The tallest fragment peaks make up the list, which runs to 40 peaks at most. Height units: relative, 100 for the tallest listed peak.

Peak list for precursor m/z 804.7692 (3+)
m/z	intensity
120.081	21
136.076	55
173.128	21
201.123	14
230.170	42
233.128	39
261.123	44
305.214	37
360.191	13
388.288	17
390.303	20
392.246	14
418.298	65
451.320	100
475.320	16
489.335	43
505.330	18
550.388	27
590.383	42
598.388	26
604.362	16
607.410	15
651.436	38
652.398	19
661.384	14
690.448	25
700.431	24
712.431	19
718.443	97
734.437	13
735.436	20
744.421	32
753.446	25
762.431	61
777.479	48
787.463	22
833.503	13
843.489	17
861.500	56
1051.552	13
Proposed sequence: (tmtpro)-GIEGTVPYVTTDYNFK(tmtpro) 99%
Mods: a TMTpro tag on the N-terminus and a TMTpro tag on K16 | Matched intensity: 40% | Bonds covered: 8 of 15 | Protein's organism: Homo sapiens | Precursor neutral mass: 2411.286 Da | Residues the ladder does not order: G1-I2, P7-Y13
Fragment annotation: 451.320 -> y1 | 762.431 -> b5 | 861.500 -> b6 | 136.076 -> Y immonium | 305.214 -> cleaved tag | 744.421 -> b5-H2O | 598.388 -> y2 | 120.081 -> F immonium | 712.431 -> y3 | 843.489 -> b6-H2O | 604.362 -> b3 | 475.320 -> b2 | 661.384 -> b4 | 833.503 -> a6 | 360.191 -> VPY internal | 734.437 -> a5

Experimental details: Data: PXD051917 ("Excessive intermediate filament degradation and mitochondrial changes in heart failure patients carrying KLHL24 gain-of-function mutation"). Sample species: Homo sapiens. Cleaved with trypsin. Peptides were fragmented with HCD and the spectra were recorded on Orbitrap Exploris 480.